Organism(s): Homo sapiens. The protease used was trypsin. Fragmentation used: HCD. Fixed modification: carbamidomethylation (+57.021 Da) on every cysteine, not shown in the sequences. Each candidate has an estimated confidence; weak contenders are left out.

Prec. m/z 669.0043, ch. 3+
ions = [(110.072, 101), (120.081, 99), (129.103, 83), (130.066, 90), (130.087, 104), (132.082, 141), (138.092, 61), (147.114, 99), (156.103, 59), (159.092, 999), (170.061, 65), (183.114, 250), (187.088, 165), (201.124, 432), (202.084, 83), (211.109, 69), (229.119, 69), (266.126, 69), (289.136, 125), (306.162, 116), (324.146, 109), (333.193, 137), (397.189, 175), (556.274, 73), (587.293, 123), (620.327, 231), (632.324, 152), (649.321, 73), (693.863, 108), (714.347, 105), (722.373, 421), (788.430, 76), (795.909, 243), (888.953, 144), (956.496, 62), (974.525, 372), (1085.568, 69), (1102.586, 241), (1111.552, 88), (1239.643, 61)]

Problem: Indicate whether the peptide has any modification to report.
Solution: None to report.

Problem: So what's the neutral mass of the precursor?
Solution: 2003.991 Da [(m/z − 1.00728) × 3].

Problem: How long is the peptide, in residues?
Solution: Length: 16 residues.

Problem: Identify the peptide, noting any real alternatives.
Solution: EVWFGFHQSVRPAMWK - firm, 99%

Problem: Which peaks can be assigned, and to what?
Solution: 147.11 y1 +K, 333.19 y2 +W, 632.32 y5 +PAM, 788.43 y6 +R, 974.53 y8 +SV, 1102.59 y9 +Q, 1239.64 y10 +H, 620.33 y10^2, 693.86 y11^2 +F, 722.37 y12^2 +G, 795.91 y13^2 +F, 888.95 y14^2 +W, 229.12 b2 +EV, 129.10 y1-18, 130.09 y1-17, 1085.57 y9-17, 211.11 b2-18, 397.19 b3-18, 201.12 a2, 266.13 internal-HQ, 110.07 H immonium, 120.08 F immonium, 159.09 W immonium